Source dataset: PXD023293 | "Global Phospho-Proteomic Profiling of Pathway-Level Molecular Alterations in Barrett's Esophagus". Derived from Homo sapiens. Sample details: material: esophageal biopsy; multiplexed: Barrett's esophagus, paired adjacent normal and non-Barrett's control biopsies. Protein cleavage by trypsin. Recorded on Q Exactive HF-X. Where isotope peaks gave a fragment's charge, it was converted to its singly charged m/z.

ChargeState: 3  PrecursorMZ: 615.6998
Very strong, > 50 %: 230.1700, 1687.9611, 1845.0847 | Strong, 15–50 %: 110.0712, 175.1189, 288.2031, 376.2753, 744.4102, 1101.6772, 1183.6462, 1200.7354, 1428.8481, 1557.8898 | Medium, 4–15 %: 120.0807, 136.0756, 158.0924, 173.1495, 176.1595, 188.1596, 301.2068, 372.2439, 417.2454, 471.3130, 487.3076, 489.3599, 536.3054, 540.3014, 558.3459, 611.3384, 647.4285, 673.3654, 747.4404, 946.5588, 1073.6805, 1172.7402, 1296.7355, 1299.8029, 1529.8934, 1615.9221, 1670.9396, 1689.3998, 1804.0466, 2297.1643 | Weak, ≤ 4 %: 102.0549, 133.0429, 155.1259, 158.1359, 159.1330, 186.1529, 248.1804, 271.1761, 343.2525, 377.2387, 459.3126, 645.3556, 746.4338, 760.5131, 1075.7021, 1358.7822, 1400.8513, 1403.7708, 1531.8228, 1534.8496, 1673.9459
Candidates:
1. (tmt)-GSLAADK(tmt)VVEEIR (99%)
Formula: C75[13C]8H143N19[15N]2O25
Monoisotopic mass: 1844.0773 Da
Explained intensity: 51%
Residues whose order the peaks leave open: G1-L3, A5-D6, K7-V8
Identified fragments:
| m/z | ion |
|---|---|
| 1845.0847 | prec |
| 230.1700 | intact tag |
| 288.2031 | y(2) |
| 175.1189 | y(1) |
| 1557.8898 | b(11) |
| 1428.8481 | b(10) |
| 1200.7354 | b(8) |
| 744.4102 | b(6) |
| 1299.8029 | b(9) |
| 1529.8934 | a(11) |
| 487.3076 | b(3) |
| 558.3459 | b(4) |
| 1172.7402 | a(8) |
| 417.2454 | y(3) |
| 158.0924 | y(1)-NH3 |
| 645.3556 | y(5) |
| 271.1761 | y(2)-NH3 |
| 1358.7822 | y(10) |
| 102.0549 | immonium E |
| 1400.8513 | a(10) |
| 459.3126 | a(3) |